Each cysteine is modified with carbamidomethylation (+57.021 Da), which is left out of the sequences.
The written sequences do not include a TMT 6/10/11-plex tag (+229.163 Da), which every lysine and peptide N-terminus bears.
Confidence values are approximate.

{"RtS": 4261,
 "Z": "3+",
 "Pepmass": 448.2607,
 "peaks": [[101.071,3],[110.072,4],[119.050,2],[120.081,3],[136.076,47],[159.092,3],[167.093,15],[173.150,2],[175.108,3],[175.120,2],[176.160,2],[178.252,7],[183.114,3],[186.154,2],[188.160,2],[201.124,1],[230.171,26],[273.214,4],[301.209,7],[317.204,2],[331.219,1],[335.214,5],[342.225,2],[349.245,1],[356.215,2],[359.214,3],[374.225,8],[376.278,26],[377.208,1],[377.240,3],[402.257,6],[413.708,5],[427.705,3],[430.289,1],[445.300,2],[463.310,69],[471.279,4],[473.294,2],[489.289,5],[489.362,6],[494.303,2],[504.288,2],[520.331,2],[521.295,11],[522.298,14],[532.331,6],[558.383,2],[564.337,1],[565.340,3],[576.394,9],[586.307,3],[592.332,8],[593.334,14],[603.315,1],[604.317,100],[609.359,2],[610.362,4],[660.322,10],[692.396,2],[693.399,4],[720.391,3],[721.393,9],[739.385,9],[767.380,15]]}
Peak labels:
y1 376.28
y2 463.31
y3 576.39
b1 301.21
b2 402.26
b3 489.29
b4 604.32
b5 767.38
y2-H2O 445.30
y3-H2O 558.38
b3-H2O 471.28
b4-H2O 586.31
a1 273.21
a5 739.39
int LS-H2O 183.11
int LS 201.12
imm Y 136.08
tag ion 230.17
What it could be:
- ATSDYLSK	0.99
Mods: only the fixed ones | Elemental formula: C54[13C]8H101N11[15N]2O19 | Calculated mass: 1341.7546 Da | Precursor error: +4.2 ppm | Protein's organism: Desulfitobacterium hafniense | Residues whose order the peaks leave open: none

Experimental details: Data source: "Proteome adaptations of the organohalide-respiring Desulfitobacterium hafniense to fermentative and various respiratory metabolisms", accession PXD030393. The sample is from Desulfitobacterium hafniense DCB-2. Sample details: strain: DCB-2; material: cells; extract: OFF-Gel peptide fraction; fraction: 04. Cleavage enzyme: trypsin. Fragmentation: HCD; instrument: Orbitrap Fusion Lumos.